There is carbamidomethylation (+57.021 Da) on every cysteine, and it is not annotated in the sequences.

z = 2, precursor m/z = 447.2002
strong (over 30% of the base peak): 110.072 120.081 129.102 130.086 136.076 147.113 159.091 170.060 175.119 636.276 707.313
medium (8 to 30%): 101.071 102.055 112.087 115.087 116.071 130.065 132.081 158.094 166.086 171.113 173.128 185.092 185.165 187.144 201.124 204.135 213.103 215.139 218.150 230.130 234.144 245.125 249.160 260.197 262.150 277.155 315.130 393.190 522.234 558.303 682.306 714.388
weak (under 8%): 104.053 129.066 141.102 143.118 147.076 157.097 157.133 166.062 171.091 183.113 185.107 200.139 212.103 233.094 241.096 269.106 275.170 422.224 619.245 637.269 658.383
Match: WANEMSR 99%
Mods: none; Elemental formula: C37H56N12O12S; Mass error: -0.3 ppm; Cleavages seen: 6 of 6; Protein: Fimbrin (fim, Q7RVP7); Species: Neurospora crassa; Residues the ladder does not order: none
Fragment matches: 175.119: y1+, 262.150: y2+, 393.190: y3+, 522.234: y4+, 636.276: y5+, 707.313: y6+, 158.094: y1-NH3+, 245.125: y2-NH3+, 619.245: y5-NH3+, 230.130: a2+, 315.130: int(ANE), 102.055: immonium E, 104.053: immonium M, 112.087: immonium R-NH3, 159.091: immonium W

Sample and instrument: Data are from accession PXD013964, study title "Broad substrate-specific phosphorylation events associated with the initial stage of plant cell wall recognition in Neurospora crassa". This sample is of Neurospora crassa origin. Conditions of this sample: strain: FGSC 2489; genotype: wild type; medium: Vogel's salts, pre-grown on 2% sucrose; treatment: glucomannodextrins; dose: 2 mM; time: 2 minute. The proteins were cleaved with trypsin. The mass spectrometer was Q Exactive.